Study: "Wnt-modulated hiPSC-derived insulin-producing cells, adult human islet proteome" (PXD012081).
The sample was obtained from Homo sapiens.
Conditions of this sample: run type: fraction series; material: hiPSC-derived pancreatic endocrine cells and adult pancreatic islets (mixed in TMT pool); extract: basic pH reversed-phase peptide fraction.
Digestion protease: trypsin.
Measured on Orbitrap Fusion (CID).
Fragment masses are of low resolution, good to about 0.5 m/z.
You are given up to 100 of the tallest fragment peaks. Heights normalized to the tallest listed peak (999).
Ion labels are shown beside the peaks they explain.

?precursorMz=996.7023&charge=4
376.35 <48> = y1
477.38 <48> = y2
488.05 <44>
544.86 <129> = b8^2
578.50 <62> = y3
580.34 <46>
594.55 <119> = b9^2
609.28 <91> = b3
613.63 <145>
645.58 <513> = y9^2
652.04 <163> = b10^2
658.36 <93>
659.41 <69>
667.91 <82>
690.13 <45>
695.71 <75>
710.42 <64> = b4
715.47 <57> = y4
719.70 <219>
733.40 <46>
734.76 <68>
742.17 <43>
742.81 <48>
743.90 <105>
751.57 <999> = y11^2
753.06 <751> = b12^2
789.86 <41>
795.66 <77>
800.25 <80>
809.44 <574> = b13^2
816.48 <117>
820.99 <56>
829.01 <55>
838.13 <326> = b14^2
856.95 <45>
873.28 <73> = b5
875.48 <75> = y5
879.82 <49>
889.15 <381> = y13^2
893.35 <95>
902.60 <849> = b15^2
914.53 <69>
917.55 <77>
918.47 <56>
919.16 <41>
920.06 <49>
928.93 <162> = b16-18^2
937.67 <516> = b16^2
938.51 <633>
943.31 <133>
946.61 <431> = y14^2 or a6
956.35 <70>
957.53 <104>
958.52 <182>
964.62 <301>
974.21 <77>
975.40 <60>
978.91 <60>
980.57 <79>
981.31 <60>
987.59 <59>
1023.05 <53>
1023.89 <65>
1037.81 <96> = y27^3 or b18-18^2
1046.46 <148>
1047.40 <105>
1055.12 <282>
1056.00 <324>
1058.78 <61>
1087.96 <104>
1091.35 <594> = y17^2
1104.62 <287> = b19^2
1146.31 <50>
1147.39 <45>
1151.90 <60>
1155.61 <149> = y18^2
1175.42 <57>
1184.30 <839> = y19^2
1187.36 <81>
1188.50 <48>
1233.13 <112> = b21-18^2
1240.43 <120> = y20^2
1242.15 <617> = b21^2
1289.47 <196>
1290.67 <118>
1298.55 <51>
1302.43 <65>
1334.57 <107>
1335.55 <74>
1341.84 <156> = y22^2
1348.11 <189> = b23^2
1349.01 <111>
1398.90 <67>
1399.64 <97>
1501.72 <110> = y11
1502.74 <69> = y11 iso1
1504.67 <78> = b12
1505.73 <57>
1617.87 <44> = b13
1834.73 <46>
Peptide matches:
1) (tmt)-IEHTYTGGVDSDLGEAMSDC(cam)DPDGPLM(ox)C(cam)HTTK(tmt): secure, 99%
Modifications: a TMT 6/10/11-plex tag on the N-terminus, carbamidomethylation on C20, oxidation on M27, carbamidomethylation on C28 and a TMT 6/10/11-plex tag on K32
Molecular formula: C159[13C]8H261N41[15N]2O61S4
Monoisotopic mass: 3982.7735 Da
Bonds covered: 19 of 31
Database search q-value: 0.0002
Protein match: 116 kDa U5 small nuclear ribonucleoprotein component (EFTUD2, Q15029)
Measured neutral mass: 3982.780 Da
Order taken from the database: I1-H3, T6-G8, S11-D12, M17-D19, C20-D21, P22-D23, G24-M27